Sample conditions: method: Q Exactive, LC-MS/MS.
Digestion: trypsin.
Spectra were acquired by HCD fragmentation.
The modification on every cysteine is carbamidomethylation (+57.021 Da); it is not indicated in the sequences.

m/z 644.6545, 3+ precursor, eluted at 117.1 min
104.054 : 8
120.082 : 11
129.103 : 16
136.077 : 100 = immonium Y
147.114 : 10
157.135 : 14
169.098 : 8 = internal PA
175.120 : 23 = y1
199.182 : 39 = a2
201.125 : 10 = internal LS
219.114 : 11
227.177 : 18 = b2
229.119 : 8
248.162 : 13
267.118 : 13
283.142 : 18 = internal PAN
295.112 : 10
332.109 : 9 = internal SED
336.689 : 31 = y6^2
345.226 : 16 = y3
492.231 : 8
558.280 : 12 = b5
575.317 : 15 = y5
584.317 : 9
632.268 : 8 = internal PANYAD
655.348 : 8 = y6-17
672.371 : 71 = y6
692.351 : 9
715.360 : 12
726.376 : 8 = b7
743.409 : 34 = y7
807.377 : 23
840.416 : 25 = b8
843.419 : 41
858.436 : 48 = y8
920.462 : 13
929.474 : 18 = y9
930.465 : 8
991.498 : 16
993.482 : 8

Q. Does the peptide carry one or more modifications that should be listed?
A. No modifications to list.

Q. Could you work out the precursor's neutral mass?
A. 1930.942 Da, i.e. (m/z − 1.00728) × 3.

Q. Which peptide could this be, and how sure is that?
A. LLSEDPANYADAPTEGIR (very strong)
Another precursor seems to contribute: VRGDVGMAGVAIDTVEDTK (3+, m/z 645.00): y1 (147.114) | y2 (248.162) | y4 (492.231) | b6 (584.317) | y6 (692.351) | b7 (715.360) | y7 (807.377) | b9 (843.419) | y8 (920.462) | y9 (991.498)